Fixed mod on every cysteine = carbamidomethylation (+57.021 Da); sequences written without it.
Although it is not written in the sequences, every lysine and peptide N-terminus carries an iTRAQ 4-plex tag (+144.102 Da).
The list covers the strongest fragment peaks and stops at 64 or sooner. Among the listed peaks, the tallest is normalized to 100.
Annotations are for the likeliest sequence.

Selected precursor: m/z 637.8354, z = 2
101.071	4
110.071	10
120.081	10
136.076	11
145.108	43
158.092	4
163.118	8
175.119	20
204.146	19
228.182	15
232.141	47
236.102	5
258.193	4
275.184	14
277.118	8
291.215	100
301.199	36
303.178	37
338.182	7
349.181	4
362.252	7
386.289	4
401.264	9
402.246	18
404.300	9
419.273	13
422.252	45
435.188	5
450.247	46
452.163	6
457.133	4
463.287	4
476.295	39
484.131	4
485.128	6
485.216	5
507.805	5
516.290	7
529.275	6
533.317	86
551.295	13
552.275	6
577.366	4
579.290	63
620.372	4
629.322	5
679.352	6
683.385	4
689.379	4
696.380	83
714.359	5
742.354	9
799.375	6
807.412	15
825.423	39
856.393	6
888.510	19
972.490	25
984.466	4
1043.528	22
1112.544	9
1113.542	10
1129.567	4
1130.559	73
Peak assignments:
mz,ion
291.215,y1 +K
419.273,y2 +Q
476.295,y3 +G
533.317,y4 +G
696.380,y5 +Y
825.423,y6 +E
972.490,y7 +F
1043.528,y8 +A
232.141,b1 +S
303.178,b2 +A
450.247,b3 +F
579.290,b4 +E
742.354,b5 +Y
799.375,b6 +G
856.393,b7 +G
401.264,y2-H2O
402.246,y2-NH3
516.290,y4-NH3
679.352,y5-NH3
807.412,y6-H2O
204.146,a1
275.184,a2
422.252,a3
551.295,a4
714.359,a5
629.322,p-NH3++
277.118,int. FE
101.071,Q immonium
120.081,F immonium
136.076,Y immonium
145.108,tag ion
Leading candidate: SAFEYGGQK, probability 0.99
PTMs: only the fixed ones; Precursor error: +1.3 ppm; Cleavages seen: 8 of 8; Source protein: Delta-1-pyrroline-5-carboxylate dehydrogenase, mitochondrial (Aldh4a1, Q8CHT0); Location: 338-346; Species: Mus musculus; Order taken from the database: none

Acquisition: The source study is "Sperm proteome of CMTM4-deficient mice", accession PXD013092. Origin (species): Mus musculus. Cmtm4 knockout mice made by CRISPR-Cas9 show male infertility. Sperm proteins from pooled knockout and wild-type mice were compared by iTRAQ-labelled quantitative proteomics. Sample conditions: material: sperm; itraq mix: Cmtm4 knockout and wild type. Protease for the digest: trypsin. Which instrument? Q Exactive.